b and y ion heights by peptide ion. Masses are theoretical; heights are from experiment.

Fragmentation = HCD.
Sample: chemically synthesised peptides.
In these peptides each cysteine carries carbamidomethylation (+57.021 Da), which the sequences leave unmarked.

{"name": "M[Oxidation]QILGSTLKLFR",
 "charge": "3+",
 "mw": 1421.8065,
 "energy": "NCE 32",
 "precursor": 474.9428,
 "Mz": [175.119, 276.101, 282.187, 322.187, 338.729, 389.185, 389.253, 432.769, 435.271, 461.279, 502.269, 517.821, 559.291, 563.366, 574.364, 638.393, 676.450, 777.498, 864.530, 921.552, 1034.636],
 "rel_int": [120, 260, 80, 170, 40, 150, 100, 180, 549, 889, 20, 999, 20, 589, 270, 20, 220, 120, 90, 470, 130],
 "ion": ["y1", "b2", "y4++", "y2", "y5++", "b3", "y6++", "y7++", "y3", "y8++", "b4", "y9++", "b5", "y4", "y10++", "y11++", "y5", "y6", "y7", "y8", "y9"]}

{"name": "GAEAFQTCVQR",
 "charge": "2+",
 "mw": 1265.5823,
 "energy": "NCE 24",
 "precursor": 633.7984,
 "Mz": [129.066, 175.119, 258.108, 303.178, 329.146, 396.195, 402.246, 469.729, 476.214, 505.248, 562.277, 569.769, 604.273, 605.288, 663.324, 705.320, 791.383, 865.351, 938.451, 964.419, 1009.488, 1092.478, 1138.531],
 "rel_int": [320, 160, 490, 220, 480, 60, 110, 130, 290, 90, 320, 140, 120, 40, 859, 60, 999, 20, 839, 30, 390, 30, 40],
 "ion": ["b2", "y1", "b3", "y2", "b4", "y6++", "y3", "y7++", "b5", "y8++", "y4", "y9++", "b6", "y10++", "y5", "b7", "y6", "b8", "y7", "b9", "y8", "b10", "y9"]}

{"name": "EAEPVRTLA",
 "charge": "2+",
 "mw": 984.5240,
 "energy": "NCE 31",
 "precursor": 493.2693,
 "Mz": [201.087, 328.708, 330.130, 460.288, 559.356, 656.409, 785.452],
 "rel_int": [260, 240, 50, 110, 110, 999, 120],
 "ion": ["b2", "y6++", "b3", "y4", "y5", "y6", "y7"]}